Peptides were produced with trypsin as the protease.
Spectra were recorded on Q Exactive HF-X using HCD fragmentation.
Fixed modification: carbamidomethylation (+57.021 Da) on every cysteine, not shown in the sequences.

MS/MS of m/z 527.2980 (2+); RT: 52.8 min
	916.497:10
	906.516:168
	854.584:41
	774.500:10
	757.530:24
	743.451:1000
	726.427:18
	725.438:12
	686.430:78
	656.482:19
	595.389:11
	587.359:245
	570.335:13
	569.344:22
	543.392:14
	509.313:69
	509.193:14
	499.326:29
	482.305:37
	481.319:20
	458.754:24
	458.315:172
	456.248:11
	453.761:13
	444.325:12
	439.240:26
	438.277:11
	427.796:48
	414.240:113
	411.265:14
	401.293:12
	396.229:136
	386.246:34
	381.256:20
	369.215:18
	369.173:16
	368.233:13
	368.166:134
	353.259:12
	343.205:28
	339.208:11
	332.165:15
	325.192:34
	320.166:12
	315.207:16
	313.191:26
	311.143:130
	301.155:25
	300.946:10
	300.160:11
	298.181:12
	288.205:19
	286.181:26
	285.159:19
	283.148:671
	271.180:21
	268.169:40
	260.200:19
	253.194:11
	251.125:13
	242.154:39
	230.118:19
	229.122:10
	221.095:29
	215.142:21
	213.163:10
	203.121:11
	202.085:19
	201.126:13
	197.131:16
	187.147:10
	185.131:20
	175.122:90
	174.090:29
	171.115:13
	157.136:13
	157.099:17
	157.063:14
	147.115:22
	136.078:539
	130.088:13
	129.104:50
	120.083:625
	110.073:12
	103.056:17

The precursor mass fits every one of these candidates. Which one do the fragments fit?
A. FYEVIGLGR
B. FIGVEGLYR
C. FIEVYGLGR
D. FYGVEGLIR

Chosen: D (FYGVEGLIR). Count of matched b and y ions: 5 for A, 3 for B, 3 for C and 11 for D.

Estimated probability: 99%
Assignments:
ion	m/z
Imm-F	120.08
int. GV-CO	129.10
Imm-Y	136.08
int. GV	157.10
int. GL	171.12
y1	175.12
int. VE-CO	201.13
int. YG	221.10
int. VE	229.12
y2-NH3	271.18
a2	283.15
y2	288.21
int. EGL	300.16
b2	311.14
int. YGV	320.17
b3	368.17
y3	401.29
y8^2	453.76
y4	458.32
y5-H2O	569.34
y5-NH3	570.34
y5	587.36
y6	686.43
y7-H2O	725.44
y7-NH3	726.43
y7	743.45
y8	906.52